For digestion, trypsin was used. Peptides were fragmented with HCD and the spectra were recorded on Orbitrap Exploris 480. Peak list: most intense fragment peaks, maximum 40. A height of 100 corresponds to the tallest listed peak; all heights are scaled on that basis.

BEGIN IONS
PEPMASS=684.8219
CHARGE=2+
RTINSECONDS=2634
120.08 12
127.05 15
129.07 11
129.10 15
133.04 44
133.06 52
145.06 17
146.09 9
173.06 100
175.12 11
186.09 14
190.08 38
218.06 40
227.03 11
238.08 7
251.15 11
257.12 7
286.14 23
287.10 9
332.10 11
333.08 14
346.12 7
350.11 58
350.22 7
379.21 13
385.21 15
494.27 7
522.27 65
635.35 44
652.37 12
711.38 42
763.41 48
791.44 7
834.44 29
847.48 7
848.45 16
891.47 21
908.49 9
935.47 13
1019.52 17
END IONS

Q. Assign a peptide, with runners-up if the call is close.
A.
* [Carbamyl]-ENFSHPYYLR, 85%
* none of these, 15%

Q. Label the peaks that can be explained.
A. 120.08: imm(F) | 145.06: a1 | 173.06: b1 | 175.12: y1 | 287.10: b2 | 711.38: y5 | 848.45: y6 | 935.47: y7

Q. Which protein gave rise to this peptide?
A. Unconventional myosin-XVB (MYO15B, Q96JP2), residues 2315 to 2324.

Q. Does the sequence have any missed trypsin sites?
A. Zero.

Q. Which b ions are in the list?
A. b1 and b2.